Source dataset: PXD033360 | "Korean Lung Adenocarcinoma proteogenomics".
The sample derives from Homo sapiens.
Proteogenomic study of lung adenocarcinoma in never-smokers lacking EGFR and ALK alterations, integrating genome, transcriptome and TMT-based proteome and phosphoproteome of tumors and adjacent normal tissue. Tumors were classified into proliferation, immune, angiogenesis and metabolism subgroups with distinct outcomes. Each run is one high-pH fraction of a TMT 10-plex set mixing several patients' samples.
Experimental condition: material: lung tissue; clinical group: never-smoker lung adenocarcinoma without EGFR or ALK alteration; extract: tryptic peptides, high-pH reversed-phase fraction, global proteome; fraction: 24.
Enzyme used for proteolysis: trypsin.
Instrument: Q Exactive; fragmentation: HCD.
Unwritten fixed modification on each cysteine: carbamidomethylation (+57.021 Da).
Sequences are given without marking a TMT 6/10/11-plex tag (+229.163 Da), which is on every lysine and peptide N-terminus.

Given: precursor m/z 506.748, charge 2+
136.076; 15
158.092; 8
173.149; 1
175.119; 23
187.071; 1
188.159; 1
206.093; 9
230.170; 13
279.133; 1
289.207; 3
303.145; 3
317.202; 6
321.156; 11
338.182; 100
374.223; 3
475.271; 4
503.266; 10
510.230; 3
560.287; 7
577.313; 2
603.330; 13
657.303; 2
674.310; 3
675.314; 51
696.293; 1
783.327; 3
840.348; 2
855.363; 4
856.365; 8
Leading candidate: SGEGDYR
Match confidence: 99%
Modifications: only the fixed ones; Intensity explained: 84%; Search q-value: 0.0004; From protein: Prolyl 4-hydroxylase subunit alpha-2 (P4HA2, O15460); Location: 492-498; Measured neutral mass: 1011.481 Da; Order taken from the database: none
Labelled peaks: 175.119 [y1], 338.182 [y2], 510.230 [y4], 696.293 [y6], 317.202 [b1], 374.223 [b2], 503.266 [b3], 560.287 [b4], 675.314 [b5], 158.092 [y1-17], 321.156 [y2-17], 657.303 [b5-18], 289.207 [a1], 475.271 [a3], 187.071 [int. GE], 136.076 [immonium Y], 230.170 [whole tag]